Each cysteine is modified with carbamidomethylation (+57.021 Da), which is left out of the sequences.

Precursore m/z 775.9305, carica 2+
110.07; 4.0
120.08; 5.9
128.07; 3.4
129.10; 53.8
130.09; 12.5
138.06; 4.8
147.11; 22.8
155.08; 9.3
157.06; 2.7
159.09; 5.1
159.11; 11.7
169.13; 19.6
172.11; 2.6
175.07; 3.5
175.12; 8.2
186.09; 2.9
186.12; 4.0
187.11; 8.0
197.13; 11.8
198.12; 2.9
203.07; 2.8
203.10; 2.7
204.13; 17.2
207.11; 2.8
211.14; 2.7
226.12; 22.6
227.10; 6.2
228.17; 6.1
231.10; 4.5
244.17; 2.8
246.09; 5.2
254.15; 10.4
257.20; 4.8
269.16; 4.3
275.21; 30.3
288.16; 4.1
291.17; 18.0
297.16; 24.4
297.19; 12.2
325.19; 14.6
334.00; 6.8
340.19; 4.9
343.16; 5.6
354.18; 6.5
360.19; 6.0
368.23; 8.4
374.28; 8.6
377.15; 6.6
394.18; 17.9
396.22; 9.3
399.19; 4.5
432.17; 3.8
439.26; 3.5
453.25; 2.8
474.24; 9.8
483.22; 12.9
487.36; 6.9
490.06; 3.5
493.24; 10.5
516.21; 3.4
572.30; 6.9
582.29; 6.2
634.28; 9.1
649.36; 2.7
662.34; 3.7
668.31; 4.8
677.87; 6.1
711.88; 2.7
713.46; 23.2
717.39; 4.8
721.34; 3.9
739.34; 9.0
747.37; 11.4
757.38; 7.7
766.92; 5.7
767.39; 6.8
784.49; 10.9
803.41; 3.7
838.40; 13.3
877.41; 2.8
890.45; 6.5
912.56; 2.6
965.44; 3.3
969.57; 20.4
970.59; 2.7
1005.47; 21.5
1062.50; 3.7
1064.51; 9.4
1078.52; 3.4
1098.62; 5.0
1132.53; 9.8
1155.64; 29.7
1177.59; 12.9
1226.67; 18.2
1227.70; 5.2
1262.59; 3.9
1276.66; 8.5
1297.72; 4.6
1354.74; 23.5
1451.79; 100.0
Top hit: VPGAAGEGQAPELVKK
Certainty: 99%
Not ruled out: n/a
Chemical formula: C68H115N19O22; Monoisotopic mass: 1549.8464 Da; Error: +0.0 ppm; Bond coverage: 13 of 15; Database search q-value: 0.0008; Protein match: Glycerol-3-phosphate acyltransferase 2, mitochondrial (Gpat2, Q14DK4); Taxon: Mus musculus
Peak labels: 147.11: y(1), 275.21: y(2), 374.28: y(3), 487.36: y(4), 713.46: y(6), 784.49: y(7), 969.57: y(9), 1098.62: y(10), 1155.64: y(11), 1226.67: y(12), 1297.72: y(13), 649.36: y(13)^2, 1354.74: y(14), 677.87: y(14)^2, 1451.79: y(15), 197.13: b(2), 254.15: b(3), 325.19: b(4), 396.22: b(5), 453.25: b(6), 582.29: b(7), 838.40: b(10), 1064.51: b(12), 1177.59: b(13), 1276.66: b(14), 129.10: y(1)-H2O, 130.09: y(1)-NH3, 257.20: y(2)-H2O, 717.39: y(15)-H2O^2, 169.13: a(2), 297.19: a(4), 368.23: a(5), 766.92: parent-H2O^2, 155.08: int PG, 186.09: int GQ, 226.12: int PGA, 227.10: int PE, 228.17: int VK, 297.16: int QAP, 340.19: int PEL, 354.18: int GQAP, 439.26: int PELV, 483.22: int PGAAGE

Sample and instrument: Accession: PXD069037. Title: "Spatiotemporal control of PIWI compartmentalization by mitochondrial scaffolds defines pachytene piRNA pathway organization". The material is from Mus musculus. Conditions of this sample: material: testis; genotype: wild type; time: adult; extract: immunoprecipitate. Proteins were cut into peptides with trypsin. Recorded on Q Exactive. These are deconvoluted peaks, so an ion of higher charge, the precursor included, can appear at its 1+ m/z.